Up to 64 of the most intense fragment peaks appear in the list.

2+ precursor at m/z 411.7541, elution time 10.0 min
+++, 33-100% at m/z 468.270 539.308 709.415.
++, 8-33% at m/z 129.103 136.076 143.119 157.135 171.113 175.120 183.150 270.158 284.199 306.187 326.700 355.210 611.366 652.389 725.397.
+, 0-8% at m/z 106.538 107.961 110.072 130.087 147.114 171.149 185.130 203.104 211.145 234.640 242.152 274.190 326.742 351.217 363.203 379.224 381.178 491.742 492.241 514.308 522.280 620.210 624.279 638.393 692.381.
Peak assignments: 175.12 y1 +R; 274.19 y2 +V; 468.27 y4 +GH; 234.64 y4 2+; 539.31 y5 +A; 270.16 y5 2+; 652.39 y6 +L; 326.70 y6 2+; 709.42 y7 +G; 355.21 y7 2+; 171.11 b2 +LG; 284.20 b3 +L; 522.28 y5-NH3; 692.38 y7-NH3; 143.12 a2; 157.14 int LA-CO; 185.13 int LA; 242.15 int GLA; 110.07 imm H
Match: LGLAGHVR, 0.99
Molecular formula: C36H63N13O9
Share of listed intensity explained: 70%
Bonds covered: 6 of 7
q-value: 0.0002
Protein match: Ribonuclease 3 (rnc, A0A4P6HM65)
Location: 103-110

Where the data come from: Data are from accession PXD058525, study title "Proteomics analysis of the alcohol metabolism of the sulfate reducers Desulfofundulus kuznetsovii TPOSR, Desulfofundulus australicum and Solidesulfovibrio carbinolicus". Sample details: material: cells; genotype: wild type; treatment: electron donor: ethanol; dose: 20 mM; medium: sulfate basal medium with cobalt and vitamin B12; time: mid-exponential phase. Proteins were digested with trypsin. Run on Orbitrap Exploris 480, fragmented with HCD.